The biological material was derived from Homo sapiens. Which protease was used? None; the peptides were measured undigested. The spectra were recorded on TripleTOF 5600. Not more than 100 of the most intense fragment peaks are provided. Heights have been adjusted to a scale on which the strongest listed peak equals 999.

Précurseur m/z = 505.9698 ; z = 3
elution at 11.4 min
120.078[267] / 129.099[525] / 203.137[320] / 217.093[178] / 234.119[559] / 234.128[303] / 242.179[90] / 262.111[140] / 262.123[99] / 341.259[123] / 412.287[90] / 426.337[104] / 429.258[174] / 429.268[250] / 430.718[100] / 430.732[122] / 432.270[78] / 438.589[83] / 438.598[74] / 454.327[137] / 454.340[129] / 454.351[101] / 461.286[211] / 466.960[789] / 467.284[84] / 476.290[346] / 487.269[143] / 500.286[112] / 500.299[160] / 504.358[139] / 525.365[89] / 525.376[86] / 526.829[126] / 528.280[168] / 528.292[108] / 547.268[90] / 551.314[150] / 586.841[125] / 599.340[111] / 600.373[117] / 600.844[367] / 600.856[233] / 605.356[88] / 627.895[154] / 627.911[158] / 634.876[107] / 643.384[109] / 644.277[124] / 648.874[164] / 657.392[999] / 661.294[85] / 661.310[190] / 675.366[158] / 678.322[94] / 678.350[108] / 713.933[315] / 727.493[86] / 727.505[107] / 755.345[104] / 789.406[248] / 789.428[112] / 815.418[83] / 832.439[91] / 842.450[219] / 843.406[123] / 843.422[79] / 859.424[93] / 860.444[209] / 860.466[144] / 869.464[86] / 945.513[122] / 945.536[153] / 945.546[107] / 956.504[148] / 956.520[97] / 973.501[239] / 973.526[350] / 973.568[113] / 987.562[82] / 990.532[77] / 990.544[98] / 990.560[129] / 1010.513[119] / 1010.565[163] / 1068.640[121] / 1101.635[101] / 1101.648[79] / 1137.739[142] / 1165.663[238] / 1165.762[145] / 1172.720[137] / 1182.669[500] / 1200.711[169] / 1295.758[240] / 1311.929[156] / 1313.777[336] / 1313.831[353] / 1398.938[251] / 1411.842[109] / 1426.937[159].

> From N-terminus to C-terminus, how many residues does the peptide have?
A total of 13 residues.

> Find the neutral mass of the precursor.
In daltons, 1514.888, from (m/z − 1.00728) × 3.

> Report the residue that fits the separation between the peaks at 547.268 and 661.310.
The spacing of 114.042 matches asparagine (N), whose residue mass is 114.043.

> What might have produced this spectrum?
{"NFERNKAIKVIIA": 0.99}

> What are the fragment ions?
* 120.08 = immonium F
* 203.14 = y_2
* 234.13 = a_2
* 262.12 = b_2
* 341.26 = int(IKV)
* 430.72 = b_7²⁺
* 454.34 = int(IKVI)
* 487.27 = b_8²⁺
* 500.30 = precursor-NH3³⁺
* 528.29 = int(ERNK)
* 547.27 = b_4
* 551.31 = b_9²⁺
* 600.84 = b_10²⁺
* 627.90 = y_11²⁺
* 644.28 = b_5-NH3
* 648.87 = b_11-NH3²⁺
* 657.39 = b_11²⁺
* 661.31 = b_5
* 713.93 = b_12²⁺
* 727.51 = y_7
* 789.41 = b_6
* 832.44 = a_7
* 842.45 = b_7-H2O
* 843.41 = b_7-NH3
* 860.44 = b_7
* 945.54 = a_8
* 956.50 = b_8-NH3
* 973.53 = b_8
* 1101.64 = b_9
* 1182.67 = b_10-H2O
* 1200.71 = b_10
* 1295.76 = b_11-H2O
* 1313.78 = b_11

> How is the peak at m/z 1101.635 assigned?
It is b_9 at m/z 1101.635: the first 9 residues (NFERNKAIK), charge 1+.

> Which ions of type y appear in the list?
y2, y7 and y11.

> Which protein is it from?
C-C chemokine receptor type 7 (CCR7, P32248), residues 255 to 267.

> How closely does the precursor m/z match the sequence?
Calculated m/z 505.9717 implies an error of -3.8 ppm.